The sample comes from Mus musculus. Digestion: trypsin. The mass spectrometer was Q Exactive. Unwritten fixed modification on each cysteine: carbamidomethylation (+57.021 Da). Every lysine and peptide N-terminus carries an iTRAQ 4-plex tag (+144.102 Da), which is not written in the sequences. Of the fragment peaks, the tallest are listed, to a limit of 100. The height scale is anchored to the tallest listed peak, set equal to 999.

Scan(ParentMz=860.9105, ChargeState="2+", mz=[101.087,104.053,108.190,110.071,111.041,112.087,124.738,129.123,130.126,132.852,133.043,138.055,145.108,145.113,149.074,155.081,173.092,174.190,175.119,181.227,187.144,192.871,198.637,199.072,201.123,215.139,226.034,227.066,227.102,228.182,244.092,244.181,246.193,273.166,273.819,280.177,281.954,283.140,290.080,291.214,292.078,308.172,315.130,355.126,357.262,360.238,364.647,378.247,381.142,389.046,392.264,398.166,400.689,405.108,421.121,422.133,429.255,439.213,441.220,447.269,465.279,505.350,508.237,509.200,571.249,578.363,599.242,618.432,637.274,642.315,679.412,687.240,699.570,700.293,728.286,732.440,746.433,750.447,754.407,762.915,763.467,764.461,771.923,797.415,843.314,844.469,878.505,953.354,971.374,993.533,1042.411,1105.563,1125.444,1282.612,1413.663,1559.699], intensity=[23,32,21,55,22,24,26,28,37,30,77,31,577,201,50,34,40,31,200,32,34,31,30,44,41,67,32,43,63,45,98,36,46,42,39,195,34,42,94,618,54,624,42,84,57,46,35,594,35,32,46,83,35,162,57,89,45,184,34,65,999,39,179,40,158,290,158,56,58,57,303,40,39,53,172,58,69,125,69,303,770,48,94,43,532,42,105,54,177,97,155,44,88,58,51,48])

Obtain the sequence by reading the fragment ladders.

Converting the precursor at m/z 860.9105 (2+) to neutral mass gives 1719.806 Da.

y fragments, read from the C-terminus, starting with one water and one proton (19.018):
y1 291.214: +272.196 = K(+144.10)
y2 378.247: +87.033 = S
y3 465.279: +87.032 = S
y4 578.363: +113.084 = L/I
y5 679.412: +101.049 = T
y6 750.447: +71.035 = A
y7 878.505: +128.058 = Q
y8 993.533: +115.028 = possibly D
y10 1282.612: +289.079 = possibly C(+57.02) + E (order not shown)
From the end of the y ladder to the whole peptide (MH+): 438.20 = possibly F + M(+15.99), or M + Y, after taking off the terminal +144.10 (order not shown)

b-ion series, N-terminus onward, starting at 1.007 (a proton):
b1 308.172: +307.165 = Y with the terminal +144.10
b2 439.213: +131.041 = M
b3 599.242: +160.029 = C(+57.02)
b4 728.286: +129.044 = E
b5 843.314: +115.028 = possibly D
b6 971.374: +128.060 = Q
b7 1042.411: +71.037 = A

Reading, N- to C-terminus: YMCE[115.028]QATLSSK (unresolved stretches are given as masses). Any L could be I.

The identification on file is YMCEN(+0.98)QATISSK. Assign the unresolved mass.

115.028 Da is N(+0.98), whose residues add up to 115.027.
Peptide mass: 1719.805 Da (calculated).

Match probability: 99%
Identified fragments: 291.214 is y(1) +K | 378.247 is y(2) +S | 465.279 is y(3) +S | 578.363 is y(4) +I | 679.412 is y(5) +T | 750.447 is y(6) +A | 878.505 is y(7) +Q | 993.533 is y(8) +N(+0.98) | 1282.612 is y(10) +CE | 308.172 is b(1) +Y | 439.213 is b(2) +M | 599.242 is b(3) +C | 728.286 is b(4) +E | 843.314 is b(5) +N(+0.98) | 971.374 is b(6) +Q | 1042.411 is b(7) +A | 360.238 is y(2)-H2O | 447.269 is y(3)-H2O | 732.440 is y(6)-H2O | 953.354 is b(6)-H2O | 1125.444 is b(8)-H2O | 280.177 is a(1) | 571.249 is a(3) | 700.293 is a(4) | 155.081 is internal AT-H2O | 173.092 is internal AT | 187.144 is internal TI-CO | 201.123 is internal IS | 215.139 is internal TI | 244.092 is internal N(+0.98)Q | 290.080 is internal CE | 292.078 is internal MC | 315.130 is internal N(+0.98)QA | 405.108 is internal CEN(+0.98) | 421.121 is internal MCE | 104.053 is imm M | 133.043 is imm C(cam) | 145.108 is whole tag